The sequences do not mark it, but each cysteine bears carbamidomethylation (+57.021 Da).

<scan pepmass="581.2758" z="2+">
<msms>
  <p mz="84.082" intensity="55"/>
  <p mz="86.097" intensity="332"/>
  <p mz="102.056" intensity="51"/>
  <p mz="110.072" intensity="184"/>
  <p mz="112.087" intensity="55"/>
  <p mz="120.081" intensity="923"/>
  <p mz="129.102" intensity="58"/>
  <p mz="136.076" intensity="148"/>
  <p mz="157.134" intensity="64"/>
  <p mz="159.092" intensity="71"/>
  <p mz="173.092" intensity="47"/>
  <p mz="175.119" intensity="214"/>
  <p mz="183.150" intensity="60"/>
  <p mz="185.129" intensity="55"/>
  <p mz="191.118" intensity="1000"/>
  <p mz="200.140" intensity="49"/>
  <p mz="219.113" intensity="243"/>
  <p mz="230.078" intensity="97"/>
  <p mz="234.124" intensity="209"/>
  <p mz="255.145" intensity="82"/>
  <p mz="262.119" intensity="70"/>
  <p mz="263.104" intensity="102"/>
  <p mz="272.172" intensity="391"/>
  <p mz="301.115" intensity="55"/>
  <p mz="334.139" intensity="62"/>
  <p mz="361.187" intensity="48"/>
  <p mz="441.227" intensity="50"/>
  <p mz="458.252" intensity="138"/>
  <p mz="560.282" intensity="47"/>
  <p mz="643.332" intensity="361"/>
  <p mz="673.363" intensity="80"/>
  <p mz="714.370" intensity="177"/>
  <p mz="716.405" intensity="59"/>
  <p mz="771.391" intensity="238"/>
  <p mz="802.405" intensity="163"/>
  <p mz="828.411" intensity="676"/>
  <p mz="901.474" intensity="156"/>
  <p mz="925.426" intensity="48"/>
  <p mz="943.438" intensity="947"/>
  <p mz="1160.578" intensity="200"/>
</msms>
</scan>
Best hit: AFDGGAGQWPR
How sure: secure
Mods: none
Elemental formula: C52H72N16O15
Calculated mass: 1160.5363 Da
Share of listed intensity explained: 74%
From protein: Betaine aldehyde dehydrogenase (gbsA2, A0ABY3Z0N0)
Protein positions: 54-64
Taxon: Streptomyces rimosus
Measured neutral mass: 1160.537 Da
Order not shown by the fragments: A1-F2, G7-Q8
Peaks accounted for: immonium R-NH3 (112.087), immonium F (120.081), immonium W (159.092), y1 (175.119), a2 (191.118), b2 (219.113), int DGG (230.078), y2-NH3 (255.145), int FD (263.104), y2 (272.172), int DGGA (301.115), b3 (334.139), y3-NH3 (441.227), y3 (458.252), y5 (643.332), y6 (714.370), y7 (771.391), y8 (828.411), y9-H2O (925.426), y9 (943.438)

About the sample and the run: Taxonomy: Streptomyces rimosus subsp. rimosus. Sample details: material: cells. Digestion protease: trypsin. MS instrument: Q Exactive HF. Fragments with a clear isotope pattern were recalculated as singly charged ions.